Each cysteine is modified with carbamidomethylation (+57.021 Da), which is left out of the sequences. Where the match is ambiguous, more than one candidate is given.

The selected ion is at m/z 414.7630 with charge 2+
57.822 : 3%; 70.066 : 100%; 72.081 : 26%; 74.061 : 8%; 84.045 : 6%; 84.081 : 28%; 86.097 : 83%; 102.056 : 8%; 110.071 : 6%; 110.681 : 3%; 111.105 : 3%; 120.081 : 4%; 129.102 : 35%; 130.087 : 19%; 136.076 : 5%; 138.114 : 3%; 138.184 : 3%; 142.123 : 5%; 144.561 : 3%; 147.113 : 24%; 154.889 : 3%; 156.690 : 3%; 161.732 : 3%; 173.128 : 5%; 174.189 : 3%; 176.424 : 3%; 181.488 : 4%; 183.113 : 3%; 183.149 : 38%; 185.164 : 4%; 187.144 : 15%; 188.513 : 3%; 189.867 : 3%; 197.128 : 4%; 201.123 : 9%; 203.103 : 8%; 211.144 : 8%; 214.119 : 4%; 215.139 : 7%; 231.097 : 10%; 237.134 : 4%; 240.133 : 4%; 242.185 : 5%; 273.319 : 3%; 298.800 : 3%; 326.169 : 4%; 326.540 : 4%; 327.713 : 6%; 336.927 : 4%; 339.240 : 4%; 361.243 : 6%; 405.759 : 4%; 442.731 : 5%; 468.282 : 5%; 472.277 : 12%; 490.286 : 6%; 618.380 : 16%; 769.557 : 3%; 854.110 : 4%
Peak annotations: 147.113 -> y1 +K, 361.243 -> y3 +TI, 490.286 -> y4 +E, 242.185 -> b2 +KI, 339.240 -> b3 +P, 468.282 -> b4 +E, 129.102 -> y1-18, 130.087 -> y1-17, 472.277 -> y4-18, 237.134 -> y4-17^2+, 405.759 -> precursor-18^2+, 183.149 -> internal IP-28, 187.144 -> internal TI-28, 197.128 -> internal TI-18, 203.103 -> internal ET-28, 211.144 -> internal IP, 215.139 -> internal TI, 231.097 -> internal ET, 70.066 -> imm(P), 74.061 -> imm(T), 84.045 -> imm(E-18), 84.081 -> imm(K-17), 86.097 -> imm(L/I), 102.056 -> imm(E)
Hits:
1. KIPETIK	0.90
PTMs: none
Molecular formula: C38H69N9O11
Monoisotopic mass: 827.5117 Da
Matched intensity: 72%
Backbone bonds with an ion: 4 of 6
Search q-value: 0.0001
Source protein: Exocyst complex component Sec8 (exoc4, A0A8C4I468)
Location: 311-317
Protein's organism: Dicentrarchus labrax
Measured neutral mass: 827.511 Da

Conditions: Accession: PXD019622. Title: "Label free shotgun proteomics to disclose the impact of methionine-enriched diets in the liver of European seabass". The origin of the sample is Dicentrarchus labrax. Liver protein extracted in urea/thiourea/CHAPS, 2-D cleanup, SP3 preparation, Trypsin/LysC digestion; nanoLC on 50 cm C18 EASY-Spray column coupled to Q Exactive, positive DDA top-10 HCD; TOP3 precursor-intensity label-free quantification. Experimental condition: material: liver; time: 85 days of feeding. Cleaved with trypsin. The mass spectrometer was Q Exactive.